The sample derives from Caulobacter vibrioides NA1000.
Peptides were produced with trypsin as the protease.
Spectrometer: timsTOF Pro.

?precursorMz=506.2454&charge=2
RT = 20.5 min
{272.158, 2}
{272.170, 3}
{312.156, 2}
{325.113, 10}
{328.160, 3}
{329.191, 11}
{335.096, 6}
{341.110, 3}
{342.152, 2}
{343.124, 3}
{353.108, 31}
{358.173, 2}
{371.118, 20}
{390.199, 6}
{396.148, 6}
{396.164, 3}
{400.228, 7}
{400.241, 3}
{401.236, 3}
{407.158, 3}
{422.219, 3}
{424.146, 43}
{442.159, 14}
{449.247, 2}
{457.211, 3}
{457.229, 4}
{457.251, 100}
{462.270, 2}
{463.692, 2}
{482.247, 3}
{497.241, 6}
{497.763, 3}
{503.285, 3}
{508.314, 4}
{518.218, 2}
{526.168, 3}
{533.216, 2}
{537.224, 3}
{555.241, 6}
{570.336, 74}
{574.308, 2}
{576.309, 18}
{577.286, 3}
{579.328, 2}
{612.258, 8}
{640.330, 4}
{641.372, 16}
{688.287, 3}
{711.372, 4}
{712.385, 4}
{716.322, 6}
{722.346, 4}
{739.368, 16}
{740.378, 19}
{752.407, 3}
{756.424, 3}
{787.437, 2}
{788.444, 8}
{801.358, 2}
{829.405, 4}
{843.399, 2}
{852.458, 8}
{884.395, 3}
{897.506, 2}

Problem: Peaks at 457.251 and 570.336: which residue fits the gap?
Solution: Subtraction gives 113.085, which matches the residue mass of leucine or isoleucine (L/I) (113.084).

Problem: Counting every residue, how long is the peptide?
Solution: Its length is 11 residues.

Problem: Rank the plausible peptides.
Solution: (pyro)-QDGSALGAGPR
Conf.: confident, 99%

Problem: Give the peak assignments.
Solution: internal-SAL 272.158 | y2 272.170 | y3 329.191 | a4 343.124 | b4-H2O 353.108 | b4 371.118 | y4 400.228 | b5-H2O 424.146 | b5 442.159 | y5 457.251 | p-H2O++ 497.241 | b6-H2O 537.224 | b6 555.241 | y6 570.336 | b7 612.258 | y7 641.372 | y8-NH3 711.372

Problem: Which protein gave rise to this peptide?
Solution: NADH-quinone oxidoreductase (nuoG, A0A0H3C8S6), residues 340 to 350.

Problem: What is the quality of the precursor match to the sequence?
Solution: Taking 506.2463 as the calculated m/z, the error equals -1.9 ppm.

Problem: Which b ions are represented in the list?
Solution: b4, b5, b6 and b7.

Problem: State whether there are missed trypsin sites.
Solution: None present.